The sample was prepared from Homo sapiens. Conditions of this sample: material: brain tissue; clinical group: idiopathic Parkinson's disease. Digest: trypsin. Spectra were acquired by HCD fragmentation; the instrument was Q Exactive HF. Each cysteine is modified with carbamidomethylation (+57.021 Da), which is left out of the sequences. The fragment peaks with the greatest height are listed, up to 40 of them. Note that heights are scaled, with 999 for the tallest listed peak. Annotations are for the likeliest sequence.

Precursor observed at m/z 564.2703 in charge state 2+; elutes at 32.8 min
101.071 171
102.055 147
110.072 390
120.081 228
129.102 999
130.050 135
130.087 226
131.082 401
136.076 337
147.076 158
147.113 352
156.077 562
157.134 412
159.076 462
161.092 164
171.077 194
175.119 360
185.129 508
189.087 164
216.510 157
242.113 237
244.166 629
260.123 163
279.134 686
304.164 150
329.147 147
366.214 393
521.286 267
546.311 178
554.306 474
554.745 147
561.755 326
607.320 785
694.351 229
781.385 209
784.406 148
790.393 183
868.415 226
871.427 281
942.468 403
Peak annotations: 156.077: y1 | 366.214: y3 | 607.320: y6 | 304.164: y6^2 | 694.351: y7 | 781.385: y8 | 868.415: y9 | 159.076: b2 | 260.123: b3 | 242.113: b3-H2O | 329.147: b4-H2O | 131.082: a2 | 110.072: imm. H
Ranked matches:
1. SATSSSPGSPLH [0.50]
2. SATSSSPGSPIH [0.50]